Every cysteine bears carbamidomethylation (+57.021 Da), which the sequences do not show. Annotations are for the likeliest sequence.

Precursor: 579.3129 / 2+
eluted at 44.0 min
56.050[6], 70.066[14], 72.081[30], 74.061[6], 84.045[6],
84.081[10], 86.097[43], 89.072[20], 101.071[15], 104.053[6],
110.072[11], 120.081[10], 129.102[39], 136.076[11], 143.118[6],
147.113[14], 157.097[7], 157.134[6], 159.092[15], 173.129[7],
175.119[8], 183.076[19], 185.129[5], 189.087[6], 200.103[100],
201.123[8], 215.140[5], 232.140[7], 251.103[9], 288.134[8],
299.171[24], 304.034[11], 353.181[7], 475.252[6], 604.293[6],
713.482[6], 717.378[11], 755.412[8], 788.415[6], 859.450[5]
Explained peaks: 147.11 (y1), 475.25 (y4), 604.29 (y5), 717.38 (y6), 788.42 (y7), 859.45 (y8), 200.10 (b2), 299.17 (b3), 129.10 (y1-H2O), 183.08 (b2-NH3), 353.18 (b4-NH3), 157.13 (int AL-CO), 185.13 (int AL), 72.08 (imm(V)), 84.05 (imm(E-H2O)), 84.08 (imm(K-NH3)), 86.10 (imm(L/I)), 101.07 (imm(Q))
Ranked matches:
  AQVAALEDNVK (confidence 99%)
Intensity explained: 64%; Bond coverage: 7 of 10; Protein: 3-isopropylmalate dehydratase (CNAG_00237, J9VG96); Organism: Cryptococcus neoformans

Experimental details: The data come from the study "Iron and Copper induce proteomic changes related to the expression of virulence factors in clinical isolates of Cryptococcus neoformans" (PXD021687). The sample was prepared from Cryptococcus neoformans VNI. Conditions of this sample: strain: clinical isolate 2807 (VNI); material: cytoplasmic protein extract of yeast cells; medium: minimal medium. The proteins were cleaved with trypsin. Source instrument: Q Exactive HF.